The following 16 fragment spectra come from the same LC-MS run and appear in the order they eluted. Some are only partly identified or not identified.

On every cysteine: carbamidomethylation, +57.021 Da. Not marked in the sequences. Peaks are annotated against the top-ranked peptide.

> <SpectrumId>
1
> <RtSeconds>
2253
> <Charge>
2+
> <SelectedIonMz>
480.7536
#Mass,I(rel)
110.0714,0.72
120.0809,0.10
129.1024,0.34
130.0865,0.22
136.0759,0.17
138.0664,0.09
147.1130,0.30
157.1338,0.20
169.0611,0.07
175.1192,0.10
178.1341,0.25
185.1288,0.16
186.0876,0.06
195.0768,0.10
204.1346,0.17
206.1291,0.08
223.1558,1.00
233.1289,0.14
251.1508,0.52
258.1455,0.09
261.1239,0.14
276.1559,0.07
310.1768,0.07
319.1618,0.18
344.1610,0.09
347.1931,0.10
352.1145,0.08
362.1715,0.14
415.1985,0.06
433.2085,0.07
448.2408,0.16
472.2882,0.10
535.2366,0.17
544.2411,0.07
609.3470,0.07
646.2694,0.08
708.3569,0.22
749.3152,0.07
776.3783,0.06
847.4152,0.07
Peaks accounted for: {"y1": 147.1130, "y2": 204.1346, "y3": 319.1618, "y5": 535.2366, "y7": 776.3783, "y8": 847.4152, "b2": 185.1288, "y1-H2O": 129.1024, "y1-NH3": 130.0865, "y6-NH3": 646.2694, "a2": 157.1338}
Interpretation: IALQSEDGK [0.99]
Matched intensity: 28%; Bond coverage: 6 of 8

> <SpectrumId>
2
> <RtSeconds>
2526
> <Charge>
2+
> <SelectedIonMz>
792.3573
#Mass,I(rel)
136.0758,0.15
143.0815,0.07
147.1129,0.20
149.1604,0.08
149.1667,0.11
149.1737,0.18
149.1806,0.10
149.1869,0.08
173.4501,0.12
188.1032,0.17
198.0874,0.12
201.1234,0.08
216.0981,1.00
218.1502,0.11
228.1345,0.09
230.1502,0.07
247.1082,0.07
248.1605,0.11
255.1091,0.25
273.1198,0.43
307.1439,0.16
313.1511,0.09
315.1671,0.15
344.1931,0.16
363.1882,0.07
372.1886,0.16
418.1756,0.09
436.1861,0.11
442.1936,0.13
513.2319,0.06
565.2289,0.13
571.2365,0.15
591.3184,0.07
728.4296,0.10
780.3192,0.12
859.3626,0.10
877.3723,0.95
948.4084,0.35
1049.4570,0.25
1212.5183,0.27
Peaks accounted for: {"y1": 147.1129, "y2": 307.1439, "y3": 436.1861, "y4": 565.2289, "y6": 780.3192, "y7": 877.3723, "y8": 948.4084, "y9": 1049.4570, "y10": 1212.5183, "b2": 216.0981, "b3": 273.1198, "b4": 372.1886, "y3-H2O": 418.1756, "y7-H2O": 859.3626, "b2-H2O": 198.0874, "b3-H2O": 255.1091, "a2": 188.1032, "a4": 344.1931, "int(PSQ)": 313.1511, "int(PSQE)": 442.1936, "int(PSQEE)": 571.2365, "Imm-Y": 136.0758}
Interpretation: NTGVYTAPSQEECK [0.99]
Matched intensity: 76%; Bond coverage: 11 of 13

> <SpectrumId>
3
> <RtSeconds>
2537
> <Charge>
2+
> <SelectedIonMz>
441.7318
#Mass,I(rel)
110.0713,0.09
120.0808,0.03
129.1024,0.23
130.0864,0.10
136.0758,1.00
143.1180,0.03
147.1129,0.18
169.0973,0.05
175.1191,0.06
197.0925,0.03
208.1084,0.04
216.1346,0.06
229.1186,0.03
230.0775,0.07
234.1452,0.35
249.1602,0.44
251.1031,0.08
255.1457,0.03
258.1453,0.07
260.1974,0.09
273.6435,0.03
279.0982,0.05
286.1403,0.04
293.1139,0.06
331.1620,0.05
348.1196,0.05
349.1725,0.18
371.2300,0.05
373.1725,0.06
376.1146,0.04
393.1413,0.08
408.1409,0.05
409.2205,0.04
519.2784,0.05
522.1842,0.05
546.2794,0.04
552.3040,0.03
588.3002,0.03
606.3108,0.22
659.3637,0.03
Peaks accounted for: {"y1": 147.1129, "y2": 234.1452, "y3": 349.1725, "y5": 519.2784, "y6": 606.3108, "y1-H2O": 129.1024, "y1-NH3": 130.0864, "y2-H2O": 216.1346, "y3-H2O": 331.1620, "y6-H2O": 588.3002, "a2": 249.1602, "int(ID)": 229.1186, "int(ISG)": 258.1453, "int(GID)": 286.1403, "int(ISGI)": 371.2300, "int(SGID)": 373.1725, "Imm-Y": 136.0758}
Interpretation: YISGIDSK [0.99]
Matched intensity: 73%; Bond coverage: 5 of 7

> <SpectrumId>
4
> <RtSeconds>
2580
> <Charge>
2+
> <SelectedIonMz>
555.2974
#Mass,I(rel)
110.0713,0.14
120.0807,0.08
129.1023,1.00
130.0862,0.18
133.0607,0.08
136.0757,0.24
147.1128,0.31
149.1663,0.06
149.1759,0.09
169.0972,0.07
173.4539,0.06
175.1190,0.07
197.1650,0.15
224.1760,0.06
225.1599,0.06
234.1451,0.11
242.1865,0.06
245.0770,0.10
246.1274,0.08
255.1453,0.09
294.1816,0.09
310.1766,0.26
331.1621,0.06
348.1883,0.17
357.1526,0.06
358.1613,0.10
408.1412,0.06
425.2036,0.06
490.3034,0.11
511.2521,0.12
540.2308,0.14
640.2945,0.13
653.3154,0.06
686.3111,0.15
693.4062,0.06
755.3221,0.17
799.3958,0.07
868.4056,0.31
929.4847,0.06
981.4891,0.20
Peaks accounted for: {"y1": 147.1128, "y2": 234.1451, "y3": 348.1883, "y4": 511.2521, "y5": 640.2945, "y6": 755.3221, "y7": 868.4056, "y8": 981.4891, "b2": 242.1865, "y1-H2O": 129.1023, "y1-NH3": 130.0862, "y3-NH3": 331.1621, "b2-H2O": 224.1760, "b2-NH3": 225.1599, "int(LDE)": 358.1613, "int(DEY)": 408.1412, "Imm-Y": 136.0757}
Interpretation: KLLDEYNSK [0.99]
Matched intensity: 60%; Bond coverage: 8 of 8

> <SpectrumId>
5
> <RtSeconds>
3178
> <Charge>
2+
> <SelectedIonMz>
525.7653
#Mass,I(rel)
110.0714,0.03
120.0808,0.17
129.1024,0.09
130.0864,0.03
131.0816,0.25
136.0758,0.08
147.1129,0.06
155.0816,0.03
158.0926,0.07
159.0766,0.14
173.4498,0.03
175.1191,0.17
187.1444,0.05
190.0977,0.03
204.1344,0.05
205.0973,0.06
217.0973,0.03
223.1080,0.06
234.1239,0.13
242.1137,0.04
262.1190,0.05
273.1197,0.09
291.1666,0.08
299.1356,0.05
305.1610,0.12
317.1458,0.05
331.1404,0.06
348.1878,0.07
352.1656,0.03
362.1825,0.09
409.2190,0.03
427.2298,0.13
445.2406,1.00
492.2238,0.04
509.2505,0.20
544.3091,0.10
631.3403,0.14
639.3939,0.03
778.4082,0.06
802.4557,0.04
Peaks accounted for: {"y1": 147.1129, "y2": 204.1344, "y3": 291.1666, "y4": 348.1878, "y5": 445.2406, "y6": 544.3091, "y7": 631.3403, "y8": 778.4082, "b2": 159.0766, "b3": 273.1197, "y1-H2O": 129.1024, "y1-NH3": 130.0864, "y5-H2O": 427.2298, "a2": 131.0816, "int(PG)": 155.0816, "int(NF-CO)": 234.1239, "int(PGS)": 242.1137, "int(NF)": 262.1190, "int(PGSG)": 299.1356, "Imm-F": 120.0808}
Interpretation: SANFSVPGSGK [0.99]
Matched intensity: 68%; Bond coverage: 9 of 10

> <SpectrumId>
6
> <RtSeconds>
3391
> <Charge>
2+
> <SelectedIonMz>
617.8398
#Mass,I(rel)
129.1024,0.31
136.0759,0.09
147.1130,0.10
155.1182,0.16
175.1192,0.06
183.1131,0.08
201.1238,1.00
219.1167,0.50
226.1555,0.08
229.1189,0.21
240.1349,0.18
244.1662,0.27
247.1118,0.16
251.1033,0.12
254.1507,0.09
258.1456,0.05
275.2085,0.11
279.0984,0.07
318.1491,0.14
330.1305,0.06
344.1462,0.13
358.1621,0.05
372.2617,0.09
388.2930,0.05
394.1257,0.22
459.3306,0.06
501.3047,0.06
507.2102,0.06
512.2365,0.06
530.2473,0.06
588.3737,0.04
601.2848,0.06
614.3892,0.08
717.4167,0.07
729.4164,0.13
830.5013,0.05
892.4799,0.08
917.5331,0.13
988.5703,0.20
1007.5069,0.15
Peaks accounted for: {"y1": 147.1130, "y2": 275.2085, "y3": 388.2930, "y4": 459.3306, "y5": 588.3737, "y6": 717.4167, "y7": 830.5013, "y8": 917.5331, "y9": 988.5703, "b2": 247.1118, "b3": 318.1491, "y1-H2O": 129.1024, "b2-CH4SO": 183.1131, "b3-CH4SO": 254.1507, "a2": 219.1167, "int(VAS-H2O)": 240.1349, "int(VAS)": 258.1456, "int(EEA)": 330.1305}
Interpretation: M(ox)VASIEEAIKK [0.99]
Matched intensity: 42%; Bond coverage: 9 of 10
Probable second peptide in the scan: DIDYDIEKPK/2 at m/z 618.31, with b2 229.1189, y2 244.1662, b3 344.1462, y3 372.2617, y4 501.3047, b4 507.2102, y5 614.3892, y6 729.4164, y7 892.4799, y8 1007.5069

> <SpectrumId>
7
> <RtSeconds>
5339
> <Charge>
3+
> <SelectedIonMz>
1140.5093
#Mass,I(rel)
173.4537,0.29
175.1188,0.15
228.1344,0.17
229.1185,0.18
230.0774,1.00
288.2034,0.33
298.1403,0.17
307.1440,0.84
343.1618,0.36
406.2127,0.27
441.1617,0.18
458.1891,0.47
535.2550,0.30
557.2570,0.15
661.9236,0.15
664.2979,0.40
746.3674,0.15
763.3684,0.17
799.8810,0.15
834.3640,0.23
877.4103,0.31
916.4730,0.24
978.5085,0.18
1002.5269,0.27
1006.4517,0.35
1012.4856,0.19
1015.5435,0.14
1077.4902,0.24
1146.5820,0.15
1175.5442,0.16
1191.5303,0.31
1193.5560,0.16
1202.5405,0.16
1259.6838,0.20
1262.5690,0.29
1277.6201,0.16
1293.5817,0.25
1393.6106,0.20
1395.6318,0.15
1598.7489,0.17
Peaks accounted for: {"y2": 307.1440, "y3": 406.2127, "y4": 535.2550, "y5": 664.2979, "y6": 763.3684, "y7": 877.4103, "y8": 1006.4517, "y9": 1077.4902, "y10": 1191.5303, "y11": 1262.5690, "y12": 1393.6106, "y22²⁺": 1293.5817, "b2": 230.0774, "b3": 343.1618, "b4": 458.1891, "b5": 557.2570, "b7": 834.3640, "b10": 1202.5405, "b4-NH3": 441.1617, "int(NL)": 228.1344, "int(LD)": 229.1185}
Interpretation: DNLDVNYPDRPISNYSYMANAENVEEVCK [0.99]
Matched intensity: 66%; Bond coverage: 17 of 28

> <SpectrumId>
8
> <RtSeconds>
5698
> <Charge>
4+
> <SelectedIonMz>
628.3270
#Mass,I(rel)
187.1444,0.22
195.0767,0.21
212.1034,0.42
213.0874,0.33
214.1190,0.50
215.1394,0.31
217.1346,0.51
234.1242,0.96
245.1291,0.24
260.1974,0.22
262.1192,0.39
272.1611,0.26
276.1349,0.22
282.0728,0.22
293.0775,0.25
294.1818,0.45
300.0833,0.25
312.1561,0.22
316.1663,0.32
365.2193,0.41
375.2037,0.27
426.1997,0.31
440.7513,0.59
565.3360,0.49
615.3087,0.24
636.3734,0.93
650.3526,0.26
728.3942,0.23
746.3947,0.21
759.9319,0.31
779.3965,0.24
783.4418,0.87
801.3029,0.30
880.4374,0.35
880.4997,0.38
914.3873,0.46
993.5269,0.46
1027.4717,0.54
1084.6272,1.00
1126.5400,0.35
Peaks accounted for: {"y2": 260.1974, "y6": 746.3947, "y9": 1084.6272, "y13²⁺": 759.9319, "b2": 214.1190}
Interpretation: VNFQELTCPTHVPLKIEDEIK [0.45]; VNFQELTCPTHVPIKIEDEIK [0.45]
I/L variants: identical fragment masses.

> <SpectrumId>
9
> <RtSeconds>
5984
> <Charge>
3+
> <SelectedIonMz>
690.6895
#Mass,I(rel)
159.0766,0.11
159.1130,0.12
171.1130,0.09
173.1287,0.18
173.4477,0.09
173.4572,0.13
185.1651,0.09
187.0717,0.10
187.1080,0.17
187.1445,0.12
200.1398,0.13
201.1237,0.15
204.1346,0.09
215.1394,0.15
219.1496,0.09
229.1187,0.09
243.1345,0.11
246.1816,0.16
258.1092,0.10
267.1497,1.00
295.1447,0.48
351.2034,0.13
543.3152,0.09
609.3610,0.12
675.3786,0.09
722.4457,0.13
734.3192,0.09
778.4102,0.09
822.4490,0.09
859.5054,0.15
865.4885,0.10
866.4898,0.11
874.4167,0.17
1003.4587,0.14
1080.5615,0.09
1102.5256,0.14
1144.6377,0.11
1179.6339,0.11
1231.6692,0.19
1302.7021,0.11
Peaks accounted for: {"y2": 246.1816, "y5": 609.3610, "y6": 722.4457, "y7": 859.5054, "y10": 1144.6377, "y11": 1231.6692, "y12": 1302.7021, "b2": 295.1447, "a2": 267.1497, "int(TG)": 159.0766, "int(VS-CO)": 159.1130, "int(LS-CO)": 173.1287, "int(GE)": 187.0717, "int(VS)": 187.1080, "int(LS)": 201.1237, "int(DL)": 229.1187, "int(GEA)": 258.1092}
Interpretation: FFVSTGEASGDLHLSYLVK [0.90]
Matched intensity: 58%; Bond coverage: 8 of 18

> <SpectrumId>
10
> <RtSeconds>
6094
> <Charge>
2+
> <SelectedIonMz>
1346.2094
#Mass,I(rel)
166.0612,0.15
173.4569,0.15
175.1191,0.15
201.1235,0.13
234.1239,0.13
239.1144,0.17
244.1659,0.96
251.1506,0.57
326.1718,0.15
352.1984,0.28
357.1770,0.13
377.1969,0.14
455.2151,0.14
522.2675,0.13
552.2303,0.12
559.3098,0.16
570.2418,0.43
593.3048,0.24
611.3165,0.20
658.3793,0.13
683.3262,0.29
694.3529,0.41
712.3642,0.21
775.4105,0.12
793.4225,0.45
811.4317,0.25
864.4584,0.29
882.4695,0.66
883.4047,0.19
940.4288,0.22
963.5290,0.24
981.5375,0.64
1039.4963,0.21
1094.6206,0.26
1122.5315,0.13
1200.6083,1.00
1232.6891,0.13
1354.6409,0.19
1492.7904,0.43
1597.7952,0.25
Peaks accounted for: {"y2": 244.1659, "y5": 559.3098, "y6": 658.3793, "y14": 1597.7952, "b2": 251.1506, "b3": 352.1984, "b6": 611.3165, "b7": 712.3642, "b8": 811.4317, "b9": 882.4695, "b10": 981.5375, "b11": 1094.6206, "b5-H2O": 522.2675, "b6-H2O": 593.3048, "b7-H2O": 694.3529, "b8-H2O": 793.4225, "b9-H2O": 864.4584, "b10-H2O": 963.5290, "int(TV)": 201.1235, "int(HT)": 239.1144, "int(PEV)": 326.1718, "int(DIQ)": 357.1770, "int(PEVE)": 455.2151, "int(PEVED)": 570.2418, "int(PEVEDI)": 683.3262}
Interpretation: IHTSTATVAVLPEVEDIQEVTVDPK [0.90]
Matched intensity: 69%; Bond coverage: 11 of 24

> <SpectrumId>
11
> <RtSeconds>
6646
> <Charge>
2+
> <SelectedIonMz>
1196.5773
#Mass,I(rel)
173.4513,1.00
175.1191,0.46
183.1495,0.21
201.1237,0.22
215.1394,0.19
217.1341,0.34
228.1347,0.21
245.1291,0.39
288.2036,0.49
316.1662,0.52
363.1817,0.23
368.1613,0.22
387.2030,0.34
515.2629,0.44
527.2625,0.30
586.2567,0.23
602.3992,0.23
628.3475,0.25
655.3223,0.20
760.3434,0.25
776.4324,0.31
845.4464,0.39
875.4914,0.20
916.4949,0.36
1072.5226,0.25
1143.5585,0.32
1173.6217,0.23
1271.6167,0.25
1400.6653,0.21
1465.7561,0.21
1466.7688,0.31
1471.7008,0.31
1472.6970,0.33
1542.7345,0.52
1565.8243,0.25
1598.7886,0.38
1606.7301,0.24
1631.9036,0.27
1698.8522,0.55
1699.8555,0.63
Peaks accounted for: {"y1": 175.1191, "y3": 363.1817, "y15": 1606.7301, "y7-CH4SO": 760.3434, "y10-CH4SO": 1072.5226, "y11-CH4SO": 1143.5585, "y12-CH4SO": 1271.6167, "y13-CH4SO": 1400.6653, "y14-CH4SO": 1471.7008, "y15-CH4SO": 1542.7345, "b6-H2O": 527.2625, "b7-H2O": 655.3223, "a3": 228.1347, "y14-CH4SO iso1": 1472.6970}
Interpretation: GTPFAAQIAAEQAAQIAM(ox)ENGMR [0.60]; EDEVTKCPSCGVLFHKSEIR selected as M+1 [0.10]
More than one sequence is compatible with the scan.

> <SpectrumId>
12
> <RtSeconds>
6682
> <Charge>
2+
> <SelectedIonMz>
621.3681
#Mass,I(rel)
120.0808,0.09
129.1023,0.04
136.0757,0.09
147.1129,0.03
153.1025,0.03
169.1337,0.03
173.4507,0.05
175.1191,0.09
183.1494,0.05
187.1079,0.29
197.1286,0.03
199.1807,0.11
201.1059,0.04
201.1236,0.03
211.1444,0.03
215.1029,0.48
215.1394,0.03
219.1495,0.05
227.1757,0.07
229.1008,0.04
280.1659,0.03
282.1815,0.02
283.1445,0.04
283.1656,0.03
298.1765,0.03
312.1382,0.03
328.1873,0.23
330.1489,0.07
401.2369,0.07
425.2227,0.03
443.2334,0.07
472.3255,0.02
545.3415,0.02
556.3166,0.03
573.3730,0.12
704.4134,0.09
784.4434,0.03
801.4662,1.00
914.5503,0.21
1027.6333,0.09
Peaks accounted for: {"y1": 175.1191, "y4": 472.3255, "y5": 573.3730, "y6": 704.4134, "y7": 801.4662, "y7²⁺": 401.2369, "y8": 914.5503, "y9": 1027.6333, "b2": 215.1029, "b3": 328.1873, "y7-NH3": 784.4434, "a2": 187.1079, "int(LP-CO)": 183.1494, "int(TI-H2O)": 197.1286, "int(IL-CO)": 199.1807, "int(PM-CO)": 201.1059, "int(LP)": 211.1444, "int(TI)": 215.1394, "int(IL)": 227.1757, "int(PM)": 229.1008, "int(PMT-H2O)": 312.1382, "int(PMT)": 330.1489, "int(LPMT)": 443.2334, "int(PMTII)": 556.3166}
Interpretation: DVILPMTIIAR [0.99]
Matched intensity: 84%; Bond coverage: 7 of 10

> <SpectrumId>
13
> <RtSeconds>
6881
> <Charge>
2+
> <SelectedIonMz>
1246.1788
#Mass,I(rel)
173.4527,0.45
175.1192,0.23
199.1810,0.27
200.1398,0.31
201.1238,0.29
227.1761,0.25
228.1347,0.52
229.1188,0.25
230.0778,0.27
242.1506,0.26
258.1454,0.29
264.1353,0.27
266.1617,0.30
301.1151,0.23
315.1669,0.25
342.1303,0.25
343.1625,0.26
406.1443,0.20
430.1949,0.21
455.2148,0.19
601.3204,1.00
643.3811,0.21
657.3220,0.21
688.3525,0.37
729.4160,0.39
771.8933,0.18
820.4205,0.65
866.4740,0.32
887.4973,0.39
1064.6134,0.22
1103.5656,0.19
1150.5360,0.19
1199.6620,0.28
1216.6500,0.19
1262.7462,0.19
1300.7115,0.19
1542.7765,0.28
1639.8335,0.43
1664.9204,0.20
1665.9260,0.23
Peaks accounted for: {"y5": 601.3204, "y6": 729.4160, "y7": 866.4740, "y11": 1262.7462, "y15": 1664.9204, "b3": 315.1669, "b4": 430.1949, "b6": 657.3220, "int(GIS)": 258.1454, "int(PED)": 342.1303, "int(LDN)": 343.1625, "int(PEDL)": 455.2148, "y15 iso1": 1665.9260}
Interpretation: NSLDNLGISSLDGLLLHKPEDLK [0.90]
Matched intensity: 34%; Bond coverage: 8 of 22

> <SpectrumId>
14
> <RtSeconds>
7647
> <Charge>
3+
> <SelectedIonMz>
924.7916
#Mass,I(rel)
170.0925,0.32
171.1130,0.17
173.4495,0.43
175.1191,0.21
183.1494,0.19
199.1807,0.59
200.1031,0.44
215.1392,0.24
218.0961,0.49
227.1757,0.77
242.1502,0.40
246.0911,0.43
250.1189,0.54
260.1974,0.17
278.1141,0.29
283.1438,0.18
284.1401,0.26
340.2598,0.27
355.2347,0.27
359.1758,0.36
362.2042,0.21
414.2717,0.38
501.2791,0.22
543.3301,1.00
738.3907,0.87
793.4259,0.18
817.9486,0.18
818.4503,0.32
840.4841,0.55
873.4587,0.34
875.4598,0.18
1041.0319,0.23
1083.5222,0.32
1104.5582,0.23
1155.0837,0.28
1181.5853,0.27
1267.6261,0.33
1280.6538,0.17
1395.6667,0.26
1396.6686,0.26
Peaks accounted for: {"y3": 362.2042, "b3": 200.1031}
Interpretation: GAALASDTELEITNYETSFANLVTNK [0.60]

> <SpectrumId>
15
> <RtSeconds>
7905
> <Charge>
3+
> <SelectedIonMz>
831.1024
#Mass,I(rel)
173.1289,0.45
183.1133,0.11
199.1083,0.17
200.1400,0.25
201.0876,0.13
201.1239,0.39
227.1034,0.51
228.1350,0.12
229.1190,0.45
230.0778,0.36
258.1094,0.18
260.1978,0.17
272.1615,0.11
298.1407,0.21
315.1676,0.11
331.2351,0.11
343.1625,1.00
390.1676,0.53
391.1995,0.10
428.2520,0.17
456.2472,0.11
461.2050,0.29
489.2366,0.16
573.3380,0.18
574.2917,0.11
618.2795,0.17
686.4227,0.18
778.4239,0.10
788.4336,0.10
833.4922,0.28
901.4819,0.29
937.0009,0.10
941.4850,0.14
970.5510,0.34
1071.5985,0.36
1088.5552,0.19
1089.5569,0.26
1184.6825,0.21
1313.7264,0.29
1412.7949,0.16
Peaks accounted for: {"y2": 260.1978, "y3": 331.2351, "y5": 573.3380, "y6": 686.4227, "y7": 833.4922, "y8": 970.5510, "y9": 1071.5985, "y10": 1184.6825, "y11": 1313.7264, "y12": 1412.7949, "y13²⁺": 788.4336, "y15²⁺": 901.4819, "y16²⁺": 937.0009, "b2": 229.1190, "b3": 343.1625, "b4": 456.2472, "a2": 201.1239, "a3": 315.1676, "a4": 428.2520, "int(PE-CO)": 199.1083, "int(NL-CO)": 200.1400, "int(PE)": 227.1034, "int(NL)": 228.1350, "int(DN)": 230.0778, "int(APE)": 298.1407, "int(PEY)": 390.1676, "int(NLY)": 391.1995, "int(YAPE)": 461.2050, "int(PEYV)": 489.2366, "int(PEYVE)": 618.2795}
Interpretation: IDNLYAPEYVELTHFLNQALK [0.99]
Matched intensity: 82%; Bond coverage: 16 of 20

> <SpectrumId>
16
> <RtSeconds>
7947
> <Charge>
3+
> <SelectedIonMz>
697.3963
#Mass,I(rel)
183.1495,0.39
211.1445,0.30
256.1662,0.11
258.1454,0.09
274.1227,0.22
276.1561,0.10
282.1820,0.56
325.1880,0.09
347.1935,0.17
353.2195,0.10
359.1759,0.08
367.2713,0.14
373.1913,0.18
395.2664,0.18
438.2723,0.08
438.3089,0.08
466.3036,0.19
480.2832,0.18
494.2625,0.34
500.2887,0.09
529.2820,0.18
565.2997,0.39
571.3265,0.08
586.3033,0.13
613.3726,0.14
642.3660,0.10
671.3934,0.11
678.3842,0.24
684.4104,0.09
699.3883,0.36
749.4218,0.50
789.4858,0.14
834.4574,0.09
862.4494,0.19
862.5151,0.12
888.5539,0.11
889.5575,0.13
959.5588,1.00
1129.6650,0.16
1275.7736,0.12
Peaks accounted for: {"y2": 276.1561, "y3": 347.1935, "y4": 494.2625, "y5": 565.2997, "y6": 678.3842, "y7": 749.4218, "y9": 959.5588, "y9²⁺": 480.2832, "y11": 1129.6650, "b2": 274.1227, "b3": 373.1913, "b5": 529.2820, "b6": 642.3660, "b7": 699.3883, "b8": 862.4494, "y2-H2O": 258.1454, "a7": 671.3934, "a8": 834.4574, "int(LP-CO)": 183.1495, "int(LP)": 211.1445, "int(VVG)": 256.1662, "int(PLA)": 282.1820, "int(CVV)": 359.1759, "int(LPLA)": 395.2664, "int(PLAIA)": 466.3036, "int(PLAIAF)": 613.3726}
Interpretation: ICVVGLGYVGLPLAIAFAEK [0.99]
Matched intensity: 81%; Bond coverage: 14 of 19

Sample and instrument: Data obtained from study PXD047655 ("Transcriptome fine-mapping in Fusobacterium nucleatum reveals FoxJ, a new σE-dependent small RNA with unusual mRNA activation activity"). Taxonomy: Fusobacterium nucleatum subsp. nucleatum ATCC 23726. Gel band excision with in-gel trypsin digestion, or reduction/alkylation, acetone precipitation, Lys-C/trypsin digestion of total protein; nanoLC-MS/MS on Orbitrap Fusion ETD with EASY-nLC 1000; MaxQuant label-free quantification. The sample: strain: ATCC 23726; material: cells; genome: NZ_CP028109.1. Proteins were cut into peptides with trypsin. Note that the data were acquired on Orbitrap Fusion with HCD fragmentation.